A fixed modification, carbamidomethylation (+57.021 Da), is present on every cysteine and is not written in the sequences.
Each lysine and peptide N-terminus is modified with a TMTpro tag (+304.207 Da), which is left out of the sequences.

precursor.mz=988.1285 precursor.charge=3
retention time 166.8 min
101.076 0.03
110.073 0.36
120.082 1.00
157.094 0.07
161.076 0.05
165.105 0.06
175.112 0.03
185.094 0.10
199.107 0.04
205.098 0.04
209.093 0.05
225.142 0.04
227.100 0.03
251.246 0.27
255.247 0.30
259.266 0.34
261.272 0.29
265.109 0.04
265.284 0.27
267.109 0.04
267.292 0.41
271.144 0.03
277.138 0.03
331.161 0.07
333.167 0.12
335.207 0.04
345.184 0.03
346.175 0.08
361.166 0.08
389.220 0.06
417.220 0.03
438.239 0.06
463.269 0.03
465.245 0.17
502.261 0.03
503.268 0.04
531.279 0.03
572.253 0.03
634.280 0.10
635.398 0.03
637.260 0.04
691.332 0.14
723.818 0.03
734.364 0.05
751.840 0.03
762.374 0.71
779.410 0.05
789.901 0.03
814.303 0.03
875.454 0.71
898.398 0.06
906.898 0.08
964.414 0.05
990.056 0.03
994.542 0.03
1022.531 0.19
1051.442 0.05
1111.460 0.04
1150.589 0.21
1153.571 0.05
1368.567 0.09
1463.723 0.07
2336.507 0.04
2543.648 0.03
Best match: CPEALFQPSFLGMESCGIHETTF
Match probability: 0.90
Competing matches: none in contention
Modified residues: only the fixed ones | Elemental formula: C125[13C]7H197N29[15N]2O40S3 | Calculated monoisotopic mass: 2961.3672 Da | Error: -1.2 ppm | Intensity explained: 52% | Bond coverage: 10 of 22 | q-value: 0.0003
Matched peaks:
* 120.082 = imm F
* 875.454 = b5
* 762.374 = b4
* 110.073 = imm H
* 1150.589 = b7
* 1022.531 = b6
* 465.245 = b1
* 691.332 = b3
* 634.280 = y5
* 1368.567 = y12
* 906.898 = y16²⁺
* 1463.723 = b10-H2O
* 964.414 = y8
* 209.093 = int(PE-H2O)
* 1051.442 = y9
* 199.107 = int(PE-CO)
* 267.109 = int(HE)
* 502.261 = int(PSFLG)
* 227.100 = int(PE)

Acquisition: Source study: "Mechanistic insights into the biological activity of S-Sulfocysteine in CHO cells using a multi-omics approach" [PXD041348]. The sample is from Cricetulus griseus. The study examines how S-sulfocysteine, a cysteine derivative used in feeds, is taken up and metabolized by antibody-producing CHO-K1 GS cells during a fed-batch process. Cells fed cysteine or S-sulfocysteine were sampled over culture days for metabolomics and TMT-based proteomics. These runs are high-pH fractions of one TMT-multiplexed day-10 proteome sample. Sample details: run type: fraction series; strain: CHO-K1 GS; material: cells; extract: tryptic peptides, high pH reversed-phase fraction; fraction: fraction 3. Digestion protease: trypsin. Acquired on timsTOF Pro.